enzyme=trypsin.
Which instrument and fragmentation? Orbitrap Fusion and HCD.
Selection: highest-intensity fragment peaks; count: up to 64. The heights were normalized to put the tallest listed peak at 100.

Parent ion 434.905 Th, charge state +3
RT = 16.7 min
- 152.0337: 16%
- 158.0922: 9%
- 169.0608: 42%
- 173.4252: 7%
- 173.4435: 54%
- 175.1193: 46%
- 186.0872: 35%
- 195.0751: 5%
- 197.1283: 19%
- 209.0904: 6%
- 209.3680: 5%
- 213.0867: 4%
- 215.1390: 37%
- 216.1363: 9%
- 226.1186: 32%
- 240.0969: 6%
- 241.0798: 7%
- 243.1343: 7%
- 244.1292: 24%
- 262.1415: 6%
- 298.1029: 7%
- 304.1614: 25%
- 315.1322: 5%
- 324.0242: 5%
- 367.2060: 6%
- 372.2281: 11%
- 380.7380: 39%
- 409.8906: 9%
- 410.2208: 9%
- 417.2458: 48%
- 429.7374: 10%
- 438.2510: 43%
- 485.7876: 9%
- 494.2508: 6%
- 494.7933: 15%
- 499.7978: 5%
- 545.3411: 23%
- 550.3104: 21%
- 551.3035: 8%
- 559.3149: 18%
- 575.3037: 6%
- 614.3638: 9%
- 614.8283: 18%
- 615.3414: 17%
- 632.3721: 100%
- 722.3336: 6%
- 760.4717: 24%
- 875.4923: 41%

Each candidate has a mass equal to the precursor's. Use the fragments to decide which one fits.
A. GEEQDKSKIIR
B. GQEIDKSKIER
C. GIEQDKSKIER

GQEIDKSKIER, option B.

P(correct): 99%
Peaks accounted for: 158.0922 = a2, 169.0608 = b2-NH3, 175.1193 = y1, 186.0872 = b2, 215.1390 = EI-CO internal, 216.1363 = KS internal, 243.1343 = EI internal, 244.1292 = DK internal, 298.1029 = b3-NH3, 304.1614 = y2, 315.1322 = b3, 372.2281 = y6-NH3 2+, 380.7380 = y6 2+, 417.2458 = y3, 429.7374 = y7-NH3 2+, 438.2510 = y7 2+, 485.7876 = y8-H2O 2+, 494.7933 = y8 2+, 545.3411 = y4, 550.3104 = y9-H2O 2+, 559.3149 = y9 2+, 614.3638 = y5-H2O, 614.8283 = y10-NH3 2+, 615.3414 = y5-NH3, 632.3721 = y5, 760.4717 = y6, 875.4923 = y7